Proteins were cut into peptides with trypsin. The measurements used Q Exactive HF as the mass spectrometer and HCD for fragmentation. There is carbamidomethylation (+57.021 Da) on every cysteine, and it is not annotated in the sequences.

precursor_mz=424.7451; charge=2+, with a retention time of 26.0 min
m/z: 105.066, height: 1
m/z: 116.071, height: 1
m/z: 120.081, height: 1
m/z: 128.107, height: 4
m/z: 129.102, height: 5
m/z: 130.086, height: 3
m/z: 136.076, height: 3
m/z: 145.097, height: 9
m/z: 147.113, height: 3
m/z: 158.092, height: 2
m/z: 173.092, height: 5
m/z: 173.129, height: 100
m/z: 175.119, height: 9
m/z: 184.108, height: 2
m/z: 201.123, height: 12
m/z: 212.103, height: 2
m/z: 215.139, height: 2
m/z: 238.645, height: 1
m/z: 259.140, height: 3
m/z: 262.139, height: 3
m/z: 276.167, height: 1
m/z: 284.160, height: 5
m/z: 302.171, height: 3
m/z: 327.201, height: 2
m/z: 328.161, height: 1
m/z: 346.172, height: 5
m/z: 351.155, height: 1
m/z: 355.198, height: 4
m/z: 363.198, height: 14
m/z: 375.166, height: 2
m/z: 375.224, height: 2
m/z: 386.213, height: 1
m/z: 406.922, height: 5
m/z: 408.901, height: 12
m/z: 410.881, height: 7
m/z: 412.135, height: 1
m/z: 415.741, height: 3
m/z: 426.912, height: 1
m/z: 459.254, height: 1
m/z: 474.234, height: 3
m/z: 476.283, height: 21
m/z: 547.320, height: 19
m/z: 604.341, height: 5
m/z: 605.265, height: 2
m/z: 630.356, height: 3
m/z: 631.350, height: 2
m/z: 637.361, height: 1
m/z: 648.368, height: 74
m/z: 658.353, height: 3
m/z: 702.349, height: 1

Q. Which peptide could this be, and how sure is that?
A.
  SITAISTR, confident

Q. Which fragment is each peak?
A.
ion	m/z
y_1	175.12
y_2	276.17
y_3	363.20
y_4	476.28
y_4++	238.65
y_5	547.32
y_6	648.37
b_2	201.12
b_3	302.17
y_1-NH3	158.09
y_2-NH3	259.14
y_3-NH3	346.17
y_4-NH3	459.25
y_6-H2O	630.36
b_3-H2O	284.16
b_4-H2O	355.20
a_2	173.13
prec-H2O++	415.74
int TA-CO	145.10
int TA	173.09
int IT	215.14